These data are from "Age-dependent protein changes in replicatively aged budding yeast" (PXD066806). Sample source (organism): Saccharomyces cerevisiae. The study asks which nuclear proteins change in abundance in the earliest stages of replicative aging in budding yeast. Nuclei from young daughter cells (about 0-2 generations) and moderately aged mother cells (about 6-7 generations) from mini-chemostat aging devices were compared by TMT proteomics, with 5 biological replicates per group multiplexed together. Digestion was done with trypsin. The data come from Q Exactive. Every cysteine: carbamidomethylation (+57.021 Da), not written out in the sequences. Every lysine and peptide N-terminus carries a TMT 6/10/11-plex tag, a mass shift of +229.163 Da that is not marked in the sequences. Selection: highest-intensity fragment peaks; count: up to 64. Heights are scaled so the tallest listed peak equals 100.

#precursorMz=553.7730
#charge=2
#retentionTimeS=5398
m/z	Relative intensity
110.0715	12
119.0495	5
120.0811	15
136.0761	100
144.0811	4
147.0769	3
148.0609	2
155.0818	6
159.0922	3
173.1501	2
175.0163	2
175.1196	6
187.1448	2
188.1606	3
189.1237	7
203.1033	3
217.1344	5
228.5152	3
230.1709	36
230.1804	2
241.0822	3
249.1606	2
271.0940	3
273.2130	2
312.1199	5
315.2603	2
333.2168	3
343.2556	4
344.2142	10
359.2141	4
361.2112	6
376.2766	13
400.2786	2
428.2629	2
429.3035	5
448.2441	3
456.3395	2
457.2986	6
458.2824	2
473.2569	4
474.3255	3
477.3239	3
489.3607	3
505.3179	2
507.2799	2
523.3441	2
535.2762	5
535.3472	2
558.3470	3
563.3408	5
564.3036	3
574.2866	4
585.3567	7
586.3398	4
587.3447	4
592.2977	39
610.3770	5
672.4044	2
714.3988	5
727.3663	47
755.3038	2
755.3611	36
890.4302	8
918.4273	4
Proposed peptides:
  MSSGYYLG	0.95
Intensity explained: 60%
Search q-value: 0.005
Peptide ends: one end was not made by the enzyme
Fragment annotation:
136.0761: imm. Y
189.1237: y2
230.1709: tag ion
333.2168: a1
361.2112: b1
448.2441: b2
507.2799: a3
535.2762: b3
564.3036: a4
574.2866: b4-18
592.2977: b4
727.3663: a5
755.3611: b5
890.4302: a6
918.4273: b6